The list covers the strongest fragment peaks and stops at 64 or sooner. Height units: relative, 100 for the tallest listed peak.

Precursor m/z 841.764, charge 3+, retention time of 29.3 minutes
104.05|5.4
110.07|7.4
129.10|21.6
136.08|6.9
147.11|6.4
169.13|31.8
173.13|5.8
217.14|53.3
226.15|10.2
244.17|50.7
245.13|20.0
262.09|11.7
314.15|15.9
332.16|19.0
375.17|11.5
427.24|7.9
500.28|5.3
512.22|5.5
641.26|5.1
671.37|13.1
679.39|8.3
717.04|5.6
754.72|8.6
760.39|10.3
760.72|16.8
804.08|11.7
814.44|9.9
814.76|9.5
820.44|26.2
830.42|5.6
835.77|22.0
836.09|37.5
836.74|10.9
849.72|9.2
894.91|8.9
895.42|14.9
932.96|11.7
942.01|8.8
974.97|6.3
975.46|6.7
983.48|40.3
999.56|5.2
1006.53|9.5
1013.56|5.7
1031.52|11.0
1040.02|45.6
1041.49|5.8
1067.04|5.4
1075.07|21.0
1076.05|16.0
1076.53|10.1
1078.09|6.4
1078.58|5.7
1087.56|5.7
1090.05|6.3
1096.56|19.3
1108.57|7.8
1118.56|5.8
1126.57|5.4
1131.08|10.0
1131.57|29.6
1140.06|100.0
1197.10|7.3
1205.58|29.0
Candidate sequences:
* IMSILTNYMDRADEDRKLNPK - 99%
Mods: none
Elemental formula: C107H179N31O35S2
Theoretical neutral mass: 2522.2621 Da
Bonds covered: 9 of 20
Protein: Prepilin-type N-terminal cleavage/methylation domain-containing protein (Amuc_0745, B2UQ46)
Residues: 100-120
Measured neutral mass: 2522.270 Da
Stretches of unproven order: I1-M2, N7-D10, R11-D13, E14-N19
Fragment assignments: 217.14 -> a2, 244.17 -> y2, 1040.02 -> y17++, 983.48 -> y16++, 836.09 -> precursor-NH3+++, 835.77 -> precursor-H2O+++, 129.10 -> y1-H2O, 245.13 -> b2, 1096.56 -> y18++, 332.16 -> b3, 760.72 -> y19+++ iso1, 314.15 -> b3-H2O, 671.37 -> y11++, 932.96 -> y15++, 760.39 -> y19+++, 226.15 -> y2-H2O, 427.24 -> b4-H2O, 136.08 -> immonium Y, 147.11 -> y1, 974.97 -> y16-NH3++, 1087.56 -> y18-H2O++, 104.05 -> immonium M, 500.28 -> y8++, 999.56 -> y8

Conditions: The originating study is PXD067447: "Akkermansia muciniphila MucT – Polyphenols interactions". The sample analysed here came from Akkermansia muciniphila ATCC BAA-835. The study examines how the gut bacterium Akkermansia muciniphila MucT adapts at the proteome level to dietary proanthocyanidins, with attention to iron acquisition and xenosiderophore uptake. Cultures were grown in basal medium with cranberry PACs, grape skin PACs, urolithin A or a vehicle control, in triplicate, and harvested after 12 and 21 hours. Experimental condition: strain: MucT (ATCC BAA-835); material: cells; medium: basal medium; treatment: vehicle control; time: 21 h. The proteins were cleaved with trypsin. Measured on Orbitrap Exploris 480 (HCD).